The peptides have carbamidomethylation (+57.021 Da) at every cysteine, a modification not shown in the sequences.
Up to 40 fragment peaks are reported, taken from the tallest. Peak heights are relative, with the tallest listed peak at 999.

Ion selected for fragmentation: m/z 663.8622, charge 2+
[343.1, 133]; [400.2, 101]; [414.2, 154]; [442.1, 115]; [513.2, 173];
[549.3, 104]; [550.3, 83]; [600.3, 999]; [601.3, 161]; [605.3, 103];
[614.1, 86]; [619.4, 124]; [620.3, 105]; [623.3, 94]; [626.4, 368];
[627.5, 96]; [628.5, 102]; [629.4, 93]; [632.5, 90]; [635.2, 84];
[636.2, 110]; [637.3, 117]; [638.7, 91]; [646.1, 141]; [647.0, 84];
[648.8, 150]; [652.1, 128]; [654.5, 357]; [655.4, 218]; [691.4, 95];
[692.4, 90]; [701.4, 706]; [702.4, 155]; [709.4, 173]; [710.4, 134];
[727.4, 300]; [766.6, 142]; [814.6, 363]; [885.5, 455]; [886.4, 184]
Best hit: LNDVALTPEQAR
Chance of being right: 0.99
Theoretical neutral mass: 1325.6939 Da; Error: +12.0 ppm; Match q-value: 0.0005; Neutral mass: 1325.710 Da
Peak assignments: b3 at 343.1, a4 at 414.2, b4 at 442.1, b5 at 513.2, y5 at 600.3, y5 iso1 at 601.3, b6 at 626.4, b6 iso1 at 627.5, precursor-H2O(2+) at 654.5, y6 at 701.4, y6 iso1 at 702.4, b7-H2O at 709.4, b7 at 727.4, y7 at 814.6, y8 at 885.5, y8 iso1 at 886.4

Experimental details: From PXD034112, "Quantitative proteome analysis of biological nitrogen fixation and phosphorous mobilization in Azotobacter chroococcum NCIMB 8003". Sample conditions: organism: Azotobacter chroococcum; strain: NCIMB 8003; material: cells. Protease for the digest: trypsin. MS2 spectra: CID, acquired on Orbitrap Fusion. Fragment m/z values are accurate only to about 0.5.